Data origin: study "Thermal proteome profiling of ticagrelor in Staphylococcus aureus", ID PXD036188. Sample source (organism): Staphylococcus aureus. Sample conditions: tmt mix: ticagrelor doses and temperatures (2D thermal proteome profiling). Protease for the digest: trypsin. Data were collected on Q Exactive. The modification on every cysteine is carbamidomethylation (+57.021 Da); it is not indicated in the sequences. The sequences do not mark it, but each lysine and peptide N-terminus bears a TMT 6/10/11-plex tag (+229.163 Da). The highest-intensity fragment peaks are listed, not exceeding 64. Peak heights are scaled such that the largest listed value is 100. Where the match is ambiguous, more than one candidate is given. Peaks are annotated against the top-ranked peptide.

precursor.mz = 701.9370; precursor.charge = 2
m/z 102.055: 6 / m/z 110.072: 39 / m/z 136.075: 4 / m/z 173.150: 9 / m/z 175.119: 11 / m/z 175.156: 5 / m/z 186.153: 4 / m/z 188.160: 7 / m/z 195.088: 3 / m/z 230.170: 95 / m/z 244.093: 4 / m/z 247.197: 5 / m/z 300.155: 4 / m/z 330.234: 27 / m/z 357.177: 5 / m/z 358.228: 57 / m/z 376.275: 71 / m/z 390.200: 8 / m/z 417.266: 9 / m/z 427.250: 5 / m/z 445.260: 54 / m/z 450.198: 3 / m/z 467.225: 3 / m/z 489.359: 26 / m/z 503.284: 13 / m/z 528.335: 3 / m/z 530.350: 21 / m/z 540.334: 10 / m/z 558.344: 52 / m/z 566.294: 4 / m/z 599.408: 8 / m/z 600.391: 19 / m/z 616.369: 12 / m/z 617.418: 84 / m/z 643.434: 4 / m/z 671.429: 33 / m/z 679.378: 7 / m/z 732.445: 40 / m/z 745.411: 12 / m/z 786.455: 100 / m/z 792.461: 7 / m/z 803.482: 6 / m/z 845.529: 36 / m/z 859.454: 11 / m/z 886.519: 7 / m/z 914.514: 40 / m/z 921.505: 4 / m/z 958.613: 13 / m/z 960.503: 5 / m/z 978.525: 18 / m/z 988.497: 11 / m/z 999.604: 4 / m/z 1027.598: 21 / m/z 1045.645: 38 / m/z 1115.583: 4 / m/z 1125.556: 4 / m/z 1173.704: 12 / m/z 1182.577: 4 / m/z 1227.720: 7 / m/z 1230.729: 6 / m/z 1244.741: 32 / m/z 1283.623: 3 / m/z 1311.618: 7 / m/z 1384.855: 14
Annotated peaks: y1 +K 376.275; y2 +I 489.359; y3 +Q 617.418; y4 +D 732.445; y5 +I 845.529; y6 +I 958.613; y7 +S 1045.645; b1 +Q 358.228; b2 +S 445.260; b3 +I 558.344; b4 +I 671.429; b5 +D 786.455; b6 +Q 914.514; b7 +I 1027.598; y3-H2O 599.408; y3-NH3 600.391; b2-H2O 427.250; b3-H2O 540.334; a1 330.234; a2 417.266; a3 530.350; a4 643.434; a6 886.519; a7 999.604; internal DQ 244.093; internal IDQ 357.177; intact tag 230.170
Putative IDs:
1) QSIIDQIK [99%]
Formula: C57[13C]8H113N13[15N]2O18; Calculated monoisotopic mass: 1401.8597 Da; Bond coverage: 7 of 7; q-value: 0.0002; Protein: Alkyl hydroperoxide reductase subunit F (ahpF, P66012); Protein positions: 104-111; Taxon: Staphylococcus aureus; Order not shown by the fragments: none